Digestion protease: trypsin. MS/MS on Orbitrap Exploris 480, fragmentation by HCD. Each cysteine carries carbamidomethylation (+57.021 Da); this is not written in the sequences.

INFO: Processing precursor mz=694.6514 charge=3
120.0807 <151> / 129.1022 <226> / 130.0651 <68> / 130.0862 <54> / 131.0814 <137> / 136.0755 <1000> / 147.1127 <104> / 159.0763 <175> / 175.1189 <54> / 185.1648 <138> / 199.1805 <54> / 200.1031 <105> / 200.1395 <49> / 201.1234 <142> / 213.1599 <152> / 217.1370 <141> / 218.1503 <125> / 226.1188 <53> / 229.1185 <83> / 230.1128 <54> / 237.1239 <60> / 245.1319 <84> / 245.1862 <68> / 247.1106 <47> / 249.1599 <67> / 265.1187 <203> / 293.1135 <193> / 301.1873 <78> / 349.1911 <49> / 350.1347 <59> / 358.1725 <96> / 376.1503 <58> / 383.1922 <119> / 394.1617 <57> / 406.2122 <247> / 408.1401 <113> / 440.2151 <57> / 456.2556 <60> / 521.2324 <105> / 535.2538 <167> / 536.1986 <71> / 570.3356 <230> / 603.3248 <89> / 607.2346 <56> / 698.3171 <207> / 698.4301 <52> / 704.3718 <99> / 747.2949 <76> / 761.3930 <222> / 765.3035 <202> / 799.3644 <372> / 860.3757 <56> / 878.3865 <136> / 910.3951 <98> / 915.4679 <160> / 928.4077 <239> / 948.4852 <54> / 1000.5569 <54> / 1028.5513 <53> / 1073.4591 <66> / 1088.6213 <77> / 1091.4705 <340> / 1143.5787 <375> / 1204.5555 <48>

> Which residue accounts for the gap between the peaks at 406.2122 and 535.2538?
The two peaks differ by 129.0416; this matches glutamate (E), residue mass 129.0426.

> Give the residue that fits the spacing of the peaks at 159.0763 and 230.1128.
It works out to 71.0365, which fits alanine (A) (residue mass 71.0371).

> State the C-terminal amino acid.
K, that is, lysine.

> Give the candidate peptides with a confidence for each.
SAAQYEDIIYETYEGMAK
Confidence: 99%

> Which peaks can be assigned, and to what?
mz,ion
129.1022,y1-18
130.0862,y1-17
131.0814,a2
136.0755,imm Y
147.1127,y1
159.0763,b2
200.1031,internal-AQ
200.1395,y2-18
201.1234,y2-17
218.1503,y2
229.1185,internal-DI
230.1128,b3
237.1239,internal-TY-28
265.1187,internal-TY
293.1135,internal-YE
349.1911,y3
350.1347,internal-YEG
358.1725,b4
376.1503,internal-YET-18
394.1617,internal-YET
406.2122,y4
408.1401,internal-YED
521.2324,b5
535.2538,y5
536.1986,internal-QYED
698.3171,y6
747.2949,b7-18
765.3035,b7
799.3644,y7
860.3757,b8-18
878.3865,b8
910.3951,y8-18
928.4077,y8
1073.4591,y9-18
1091.4705,y9
1204.5555,y10

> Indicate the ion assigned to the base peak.
Assignment for m/z 136.0755: imm Y, i.e. the immonium ion of tyrosine.

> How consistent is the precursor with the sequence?
From the calculated m/z, 694.6506, an error of +1.2 ppm follows.